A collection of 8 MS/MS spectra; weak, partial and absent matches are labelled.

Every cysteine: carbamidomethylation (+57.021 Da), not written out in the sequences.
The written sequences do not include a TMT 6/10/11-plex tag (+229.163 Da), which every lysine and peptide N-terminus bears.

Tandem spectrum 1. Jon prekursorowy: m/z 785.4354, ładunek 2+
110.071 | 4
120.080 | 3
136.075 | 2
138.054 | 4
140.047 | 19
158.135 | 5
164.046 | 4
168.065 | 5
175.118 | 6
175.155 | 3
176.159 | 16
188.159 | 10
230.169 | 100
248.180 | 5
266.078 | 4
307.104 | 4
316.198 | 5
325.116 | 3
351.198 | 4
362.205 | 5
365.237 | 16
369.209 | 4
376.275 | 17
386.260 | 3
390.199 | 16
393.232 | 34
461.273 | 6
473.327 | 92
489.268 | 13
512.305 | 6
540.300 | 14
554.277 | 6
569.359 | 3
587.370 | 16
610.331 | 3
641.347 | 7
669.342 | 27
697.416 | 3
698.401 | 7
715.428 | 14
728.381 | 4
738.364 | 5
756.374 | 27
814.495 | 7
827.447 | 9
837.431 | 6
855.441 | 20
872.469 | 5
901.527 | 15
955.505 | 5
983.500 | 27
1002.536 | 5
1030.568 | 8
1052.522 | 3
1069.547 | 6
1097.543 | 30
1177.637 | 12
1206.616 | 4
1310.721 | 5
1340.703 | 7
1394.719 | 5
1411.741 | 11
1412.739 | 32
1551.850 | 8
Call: YFESVQNPK (0.99)
Marked peaks: 120.080 -> imm F; 136.075 -> imm Y; 230.169 -> intact tag; 365.237 -> a1; 376.275 -> y1; 393.232 -> b1; 473.327 -> y2; 512.305 -> a2; 540.300 -> b2; 569.359 -> y3-H2O; 587.370 -> y3; 641.347 -> a3; 669.342 -> b3; 697.416 -> y4-H2O; 698.401 -> y4-NH3; 715.428 -> y4; 728.381 -> a4; 738.364 -> b4-H2O; 756.374 -> b4; 814.495 -> y5; 827.447 -> a5; 837.431 -> b5-H2O; 855.441 -> b5; 901.527 -> y6; 955.505 -> a6; 983.500 -> b6; 1030.568 -> y7; 1069.547 -> a7; 1097.543 -> b7; 1177.637 -> y8

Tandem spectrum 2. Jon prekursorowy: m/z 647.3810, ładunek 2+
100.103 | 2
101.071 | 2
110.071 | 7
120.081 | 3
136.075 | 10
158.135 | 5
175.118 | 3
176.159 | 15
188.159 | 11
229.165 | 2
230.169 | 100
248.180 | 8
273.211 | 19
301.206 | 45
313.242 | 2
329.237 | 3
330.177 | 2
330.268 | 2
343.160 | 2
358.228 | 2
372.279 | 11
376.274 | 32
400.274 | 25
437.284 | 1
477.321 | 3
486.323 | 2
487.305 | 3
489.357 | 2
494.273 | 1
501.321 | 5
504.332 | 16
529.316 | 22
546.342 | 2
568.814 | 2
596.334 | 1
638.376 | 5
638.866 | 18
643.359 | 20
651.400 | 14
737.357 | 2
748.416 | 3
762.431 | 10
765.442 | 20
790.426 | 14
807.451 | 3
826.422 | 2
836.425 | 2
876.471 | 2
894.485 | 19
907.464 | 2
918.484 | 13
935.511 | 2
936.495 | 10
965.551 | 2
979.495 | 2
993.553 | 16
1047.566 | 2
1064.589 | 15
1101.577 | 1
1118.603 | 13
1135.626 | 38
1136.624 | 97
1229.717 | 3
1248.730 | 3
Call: AVENFQK (0.99)
Marked peaks: 101.071 -> imm Q; 120.081 -> imm F; 230.169 -> intact tag; 273.211 -> a1; 301.206 -> b1; 343.160 -> internal VEN; 372.279 -> a2; 376.274 -> y1; 400.274 -> b2; 486.323 -> y2-H2O; 487.305 -> y2-NH3; 501.321 -> a3; 504.332 -> y2; 529.316 -> b3; 638.376 -> precursor-H2O²⁺; 638.866 -> precursor-NH3²⁺; 643.359 -> b4; 651.400 -> y3; 748.416 -> y4-NH3; 762.431 -> a5; 765.442 -> y4; 790.426 -> b5; 876.471 -> y5-H2O; 894.485 -> y5; 918.484 -> b6; 993.553 -> y6

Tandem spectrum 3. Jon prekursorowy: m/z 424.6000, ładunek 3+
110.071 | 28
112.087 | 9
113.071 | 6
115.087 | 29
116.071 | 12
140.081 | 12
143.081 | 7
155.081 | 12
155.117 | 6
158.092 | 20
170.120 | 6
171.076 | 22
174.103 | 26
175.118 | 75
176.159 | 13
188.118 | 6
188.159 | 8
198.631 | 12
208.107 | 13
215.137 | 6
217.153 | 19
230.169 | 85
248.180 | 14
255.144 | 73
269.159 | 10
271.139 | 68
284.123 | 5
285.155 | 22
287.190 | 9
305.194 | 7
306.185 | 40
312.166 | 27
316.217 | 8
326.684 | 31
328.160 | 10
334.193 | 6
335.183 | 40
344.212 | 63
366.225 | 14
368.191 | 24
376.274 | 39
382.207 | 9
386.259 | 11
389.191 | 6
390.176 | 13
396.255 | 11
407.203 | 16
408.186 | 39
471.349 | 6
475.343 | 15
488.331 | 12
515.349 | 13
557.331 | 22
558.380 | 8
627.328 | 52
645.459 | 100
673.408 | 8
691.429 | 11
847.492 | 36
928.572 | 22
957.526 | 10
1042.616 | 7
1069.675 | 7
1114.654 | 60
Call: NPADIKR (0.75)
Marked peaks: 112.087 -> imm R-NH3; 158.092 -> y1-NH3; 175.118 -> y1; 230.169 -> intact tag; 284.123 -> internal PAD; 316.217 -> a1; 344.212 -> b1; 515.349 -> y2-NH3; 627.328 -> b4; 645.459 -> y3; 928.572 -> y6

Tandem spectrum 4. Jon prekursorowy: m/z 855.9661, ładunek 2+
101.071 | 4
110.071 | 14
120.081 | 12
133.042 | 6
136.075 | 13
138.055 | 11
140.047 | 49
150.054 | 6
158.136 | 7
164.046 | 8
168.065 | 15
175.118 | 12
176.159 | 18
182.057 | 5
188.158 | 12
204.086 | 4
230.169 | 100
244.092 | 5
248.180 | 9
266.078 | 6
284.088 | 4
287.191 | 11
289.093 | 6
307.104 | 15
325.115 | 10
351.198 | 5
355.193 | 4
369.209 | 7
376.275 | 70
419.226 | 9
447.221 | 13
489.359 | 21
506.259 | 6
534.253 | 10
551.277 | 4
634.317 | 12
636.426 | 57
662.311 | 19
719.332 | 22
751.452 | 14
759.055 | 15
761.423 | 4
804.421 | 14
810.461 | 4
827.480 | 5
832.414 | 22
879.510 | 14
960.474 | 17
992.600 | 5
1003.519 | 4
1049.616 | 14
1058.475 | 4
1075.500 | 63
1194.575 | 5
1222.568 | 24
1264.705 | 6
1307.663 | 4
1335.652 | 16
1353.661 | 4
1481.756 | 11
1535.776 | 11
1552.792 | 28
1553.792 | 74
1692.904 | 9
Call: GCSQGLQDFIK (0.99)
Marked peaks: 101.071 -> imm Q; 120.081 -> imm F; 133.042 -> imm C(cam); 230.169 -> intact tag; 244.092 -> internal QD; 287.191 -> b1; 376.275 -> y1; 419.226 -> a2; 447.221 -> b2; 489.359 -> y2; 506.259 -> a3; 534.253 -> b3; 634.317 -> a4; 636.426 -> y3; 662.311 -> b4; 719.332 -> b5; 751.452 -> y4; 804.421 -> a6; 832.414 -> b6; 879.510 -> y5; 960.474 -> b7; 992.600 -> y6; 1049.616 -> y7; 1058.475 -> b8-NH3; 1075.500 -> b8; 1194.575 -> a9; 1222.568 -> b9; 1264.705 -> y9; 1307.663 -> a10; 1335.652 -> b10

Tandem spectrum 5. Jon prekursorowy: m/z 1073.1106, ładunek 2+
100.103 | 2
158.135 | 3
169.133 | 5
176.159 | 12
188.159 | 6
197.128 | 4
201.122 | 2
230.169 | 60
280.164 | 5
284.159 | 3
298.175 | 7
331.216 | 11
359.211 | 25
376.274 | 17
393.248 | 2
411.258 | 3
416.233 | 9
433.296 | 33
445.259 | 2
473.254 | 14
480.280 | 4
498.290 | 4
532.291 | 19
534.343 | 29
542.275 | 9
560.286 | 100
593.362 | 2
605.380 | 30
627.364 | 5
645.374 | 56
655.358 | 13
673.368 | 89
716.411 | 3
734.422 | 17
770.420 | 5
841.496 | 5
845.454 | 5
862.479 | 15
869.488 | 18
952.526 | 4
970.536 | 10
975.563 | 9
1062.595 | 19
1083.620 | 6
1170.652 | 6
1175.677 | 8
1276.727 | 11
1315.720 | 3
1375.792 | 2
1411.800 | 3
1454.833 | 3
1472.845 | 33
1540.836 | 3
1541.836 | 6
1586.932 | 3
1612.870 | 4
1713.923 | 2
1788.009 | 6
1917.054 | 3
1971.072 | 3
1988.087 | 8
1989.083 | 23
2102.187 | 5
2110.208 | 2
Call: EGGSIPVTLSLQEATGK (0.99)
Marked peaks: 169.133 -> internal PV-CO; 197.128 -> internal PV; 201.122 -> internal SI; 230.169 -> intact tag; 280.164 -> internal SIP-H2O; 298.175 -> internal SIP; 331.216 -> a1; 359.211 -> b1; 376.274 -> y1; 411.258 -> internal IPVT; 416.233 -> b2; 433.296 -> y2; 445.259 -> a3; 473.254 -> b3; 498.290 -> internal PVTLS; 532.291 -> a4; 534.343 -> y3; 542.275 -> b4-H2O; 560.286 -> b4; 605.380 -> y4; 645.374 -> a5; 655.358 -> b5-H2O; 673.368 -> b5; 716.411 -> y5-H2O; 734.422 -> y5; 770.420 -> b6; 841.496 -> a7; 845.454 -> y6-NH3; 862.479 -> y6; 869.488 -> b7; 952.526 -> b8-H2O; 970.536 -> b8; 975.563 -> y7; 1062.595 -> y8; 1083.620 -> b9; 1170.652 -> b10; 1175.677 -> y9; 1276.727 -> y10; 1375.792 -> y11; 1411.800 -> b12; 1454.833 -> y12-H2O; 1472.845 -> y12; 1540.836 -> b13

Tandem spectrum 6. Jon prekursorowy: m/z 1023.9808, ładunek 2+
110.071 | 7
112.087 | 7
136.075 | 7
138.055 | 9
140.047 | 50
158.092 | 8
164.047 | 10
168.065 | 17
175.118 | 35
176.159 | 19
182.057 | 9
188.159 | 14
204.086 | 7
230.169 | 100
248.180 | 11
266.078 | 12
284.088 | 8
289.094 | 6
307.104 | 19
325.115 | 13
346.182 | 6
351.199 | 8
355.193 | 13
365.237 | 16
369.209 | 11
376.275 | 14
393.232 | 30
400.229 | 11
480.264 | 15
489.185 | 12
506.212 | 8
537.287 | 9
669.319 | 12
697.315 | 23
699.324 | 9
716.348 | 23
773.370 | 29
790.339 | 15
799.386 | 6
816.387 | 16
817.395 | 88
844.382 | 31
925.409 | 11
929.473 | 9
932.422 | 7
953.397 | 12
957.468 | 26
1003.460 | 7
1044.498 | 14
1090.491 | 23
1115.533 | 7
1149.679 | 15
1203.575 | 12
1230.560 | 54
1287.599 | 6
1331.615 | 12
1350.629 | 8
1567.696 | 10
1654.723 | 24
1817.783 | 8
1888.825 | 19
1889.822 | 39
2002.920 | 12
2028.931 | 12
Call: YSGCFISADTPICGNR (0.99)
Marked peaks: 112.087 -> imm R-NH3; 136.075 -> imm Y; 158.092 -> y1-NH3; 175.118 -> y1; 230.169 -> intact tag; 346.182 -> y3; 365.237 -> a1; 393.232 -> b1; 480.264 -> b2; 489.185 -> y4-NH3; 506.212 -> y4; 537.287 -> b3; 669.319 -> a4; 697.315 -> b4; 699.324 -> y6-NH3; 716.348 -> y6; 799.386 -> y7-H2O; 816.387 -> a5; 817.395 -> y7; 844.382 -> b5; 929.473 -> a6; 932.422 -> y8; 957.468 -> b6; 1003.460 -> y9; 1044.498 -> b7; 1090.491 -> y10; 1115.533 -> b8; 1203.575 -> y11; 1230.560 -> b9; 1331.615 -> b10; 1567.696 -> y14; 1654.723 -> y15

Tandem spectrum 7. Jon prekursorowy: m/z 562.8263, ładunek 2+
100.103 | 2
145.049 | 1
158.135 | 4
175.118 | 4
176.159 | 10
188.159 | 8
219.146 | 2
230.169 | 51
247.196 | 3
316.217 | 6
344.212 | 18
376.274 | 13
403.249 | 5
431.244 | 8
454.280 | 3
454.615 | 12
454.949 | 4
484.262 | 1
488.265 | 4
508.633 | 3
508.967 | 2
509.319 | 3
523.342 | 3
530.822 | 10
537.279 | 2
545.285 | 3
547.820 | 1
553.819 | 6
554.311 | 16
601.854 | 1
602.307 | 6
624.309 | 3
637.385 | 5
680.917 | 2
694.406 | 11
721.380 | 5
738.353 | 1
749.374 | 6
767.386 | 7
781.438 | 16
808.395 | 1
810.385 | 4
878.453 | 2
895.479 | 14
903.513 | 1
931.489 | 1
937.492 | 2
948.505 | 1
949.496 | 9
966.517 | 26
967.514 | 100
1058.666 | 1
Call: NSGGGFK (0.99)
Marked peaks: 230.169 -> intact tag; 316.217 -> a1; 344.212 -> b1; 376.274 -> y1; 403.249 -> a2; 431.244 -> b2; 488.265 -> b3; 523.342 -> y2; 545.285 -> b4; 553.819 -> precursor-H2O²⁺; 554.311 -> precursor-NH3²⁺; 602.307 -> b5; 637.385 -> y4; 694.406 -> y5; 721.380 -> a6; 749.374 -> b6; 781.438 -> y6

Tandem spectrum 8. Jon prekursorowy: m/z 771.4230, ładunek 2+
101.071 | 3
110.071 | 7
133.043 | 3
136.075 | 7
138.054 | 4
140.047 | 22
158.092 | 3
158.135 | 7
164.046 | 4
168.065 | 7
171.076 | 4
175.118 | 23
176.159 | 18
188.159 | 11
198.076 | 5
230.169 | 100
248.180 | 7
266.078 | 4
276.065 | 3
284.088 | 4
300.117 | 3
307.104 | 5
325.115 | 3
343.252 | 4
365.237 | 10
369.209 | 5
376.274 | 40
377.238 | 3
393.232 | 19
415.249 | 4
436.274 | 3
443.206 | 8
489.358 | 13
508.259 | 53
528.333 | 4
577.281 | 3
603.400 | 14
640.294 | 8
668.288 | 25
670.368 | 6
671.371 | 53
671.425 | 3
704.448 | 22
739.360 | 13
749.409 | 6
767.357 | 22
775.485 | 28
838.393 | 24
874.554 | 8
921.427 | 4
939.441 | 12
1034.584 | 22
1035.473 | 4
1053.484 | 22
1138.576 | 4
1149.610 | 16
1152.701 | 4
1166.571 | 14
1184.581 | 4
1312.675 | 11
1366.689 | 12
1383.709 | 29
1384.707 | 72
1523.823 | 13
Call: YDCVATNLK (0.99)
Marked peaks: 133.043 -> imm C(cam); 136.075 -> imm Y; 230.169 -> intact tag; 276.065 -> internal DC; 365.237 -> a1; 376.274 -> y1; 393.232 -> b1; 489.358 -> y2; 508.259 -> b2; 603.400 -> y3; 640.294 -> a3; 668.288 -> b3; 704.448 -> y4; 739.360 -> a4; 767.357 -> b4; 775.485 -> y5; 838.393 -> b5; 874.554 -> y6; 921.427 -> b6-H2O; 939.441 -> b6; 1034.584 -> y7; 1035.473 -> b7-H2O; 1053.484 -> b7; 1138.576 -> a8; 1149.610 -> y8; 1166.571 -> b8

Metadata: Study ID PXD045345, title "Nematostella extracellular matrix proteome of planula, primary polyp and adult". Origin (species): Nematostella vectensis. The peptides result from digestion with trypsin. MS instrument: Q Exactive.